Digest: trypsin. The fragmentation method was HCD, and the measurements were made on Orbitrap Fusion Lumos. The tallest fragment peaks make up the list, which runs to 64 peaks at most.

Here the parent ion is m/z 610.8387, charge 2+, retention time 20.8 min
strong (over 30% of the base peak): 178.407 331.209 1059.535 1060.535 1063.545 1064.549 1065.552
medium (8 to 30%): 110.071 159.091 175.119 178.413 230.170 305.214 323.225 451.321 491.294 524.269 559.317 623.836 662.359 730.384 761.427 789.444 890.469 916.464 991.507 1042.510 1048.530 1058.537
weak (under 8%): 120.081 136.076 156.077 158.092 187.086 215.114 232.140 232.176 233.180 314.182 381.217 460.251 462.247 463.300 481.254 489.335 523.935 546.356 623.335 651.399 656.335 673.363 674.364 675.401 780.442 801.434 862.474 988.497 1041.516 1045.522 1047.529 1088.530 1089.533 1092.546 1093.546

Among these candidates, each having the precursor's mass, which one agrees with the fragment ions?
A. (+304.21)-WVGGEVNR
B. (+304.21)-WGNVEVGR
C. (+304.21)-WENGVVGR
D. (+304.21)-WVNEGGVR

The answer is (+304.21)-WGNVEVGR, option B. b and y ions matched in the spectrum: 3 for A, 11 for B, 6 for C and 5 for D.

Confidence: confident, 99%
Fragment assignments:
y1 175.119
y2 232.140
y3 331.209
y4 460.251
y5 559.317
y6 673.363
y7 730.384
b1 491.294
b3 662.359
b4 761.427
b5 890.469
y1-NH3 158.092
y2-NH3 215.114
y3-NH3 314.182
y6-NH3 656.335
a1 463.300
a5 862.474
Imm-W 159.091
intact tag 305.214